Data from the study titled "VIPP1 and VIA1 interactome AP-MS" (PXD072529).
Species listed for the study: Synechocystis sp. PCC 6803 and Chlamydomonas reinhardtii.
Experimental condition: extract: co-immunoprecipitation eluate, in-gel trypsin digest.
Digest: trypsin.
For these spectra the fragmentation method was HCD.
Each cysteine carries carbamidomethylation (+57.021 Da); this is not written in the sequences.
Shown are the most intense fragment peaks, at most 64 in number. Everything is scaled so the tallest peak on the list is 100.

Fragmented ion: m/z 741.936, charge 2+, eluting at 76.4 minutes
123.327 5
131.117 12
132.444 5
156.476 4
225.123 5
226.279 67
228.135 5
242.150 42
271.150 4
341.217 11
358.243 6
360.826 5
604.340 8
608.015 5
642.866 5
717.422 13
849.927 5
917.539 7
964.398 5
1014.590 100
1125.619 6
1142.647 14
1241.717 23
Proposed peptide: LQVQPSIITGGTLR
Match confidence: highly likely, 90%
Elemental formula: C65H115N19O20; Calculated monoisotopic mass: 1481.8566 Da; Intensity explained: 65%; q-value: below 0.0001; Protein: Chromatin-remodelling complex ATPase ISWI2 (CHLRE_12g508150v5, Q4JLR9); Observed mass: 1481.857 Da
What each peak is: 225.123: b2-NH3; 228.135: internal-QV; 242.150: b2; 341.217: b3; 604.340: y6; 717.422: y7; 917.539: y9; 1014.590: y10; 1125.619: y11-NH3; 1142.647: y11; 1241.717: y12